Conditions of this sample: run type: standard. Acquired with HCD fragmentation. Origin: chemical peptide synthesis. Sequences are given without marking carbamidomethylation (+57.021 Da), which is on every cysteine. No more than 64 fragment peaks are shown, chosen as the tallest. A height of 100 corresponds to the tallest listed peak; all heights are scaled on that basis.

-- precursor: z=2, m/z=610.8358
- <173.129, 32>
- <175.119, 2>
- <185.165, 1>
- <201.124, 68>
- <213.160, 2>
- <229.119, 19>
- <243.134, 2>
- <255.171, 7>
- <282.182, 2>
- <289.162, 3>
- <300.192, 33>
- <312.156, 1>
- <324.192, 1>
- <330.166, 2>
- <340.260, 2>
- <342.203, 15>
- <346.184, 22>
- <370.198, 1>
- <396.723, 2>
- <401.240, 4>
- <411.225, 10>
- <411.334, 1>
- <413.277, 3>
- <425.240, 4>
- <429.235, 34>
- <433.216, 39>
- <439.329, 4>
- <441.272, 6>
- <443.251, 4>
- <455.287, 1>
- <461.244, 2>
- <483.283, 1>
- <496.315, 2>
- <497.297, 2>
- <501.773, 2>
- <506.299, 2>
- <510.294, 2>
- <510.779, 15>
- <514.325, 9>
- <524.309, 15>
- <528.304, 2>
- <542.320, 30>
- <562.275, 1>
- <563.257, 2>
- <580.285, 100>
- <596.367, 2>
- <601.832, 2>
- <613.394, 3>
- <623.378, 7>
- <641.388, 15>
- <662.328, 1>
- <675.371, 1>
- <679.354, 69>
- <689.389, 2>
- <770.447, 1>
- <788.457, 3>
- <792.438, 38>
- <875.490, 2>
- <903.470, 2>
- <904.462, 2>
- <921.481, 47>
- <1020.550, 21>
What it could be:
1. SLVELVFSGNR - high
Modifications: none
Elemental formula: C54H89N15O17
Intensity explained: 94%
Backbone bonds with an ion: 9 of 10
Order not fixed by the main ion series: S1-L2
What each peak is: 175.119 y1, 289.162 y2, 346.184 y3, 433.216 y4, 580.285 y5, 679.354 y6, 792.438 y7, 396.723 y7 2+, 921.481 y8, 461.244 y8 2+, 1020.550 y9, 510.779 y9 2+, 201.124 b2, 300.192 b3, 429.235 b4, 542.320 b5, 641.388 b6, 788.457 b7, 875.490 b8, 562.275 y5-H2O, 563.257 y5-NH3, 662.328 y6-NH3, 903.470 y8-H2O, 904.462 y8-NH3, 501.773 y9-H2O 2+, 282.182 b3-H2O, 411.225 b4-H2O, 524.309 b5-H2O, 623.378 b6-H2O, 770.447 b7-H2O, 173.129 a2, 401.240 a4, 514.325 a5, 613.394 a6, 601.832 p-H2O 2+, 185.165 LV-CO internal, 213.160 LV internal, 229.119 VE internal, 243.134 EL internal, 324.192 LVE-H2O internal, 342.203 LVE internal, 441.272 VELV internal, 455.287 LVEL internal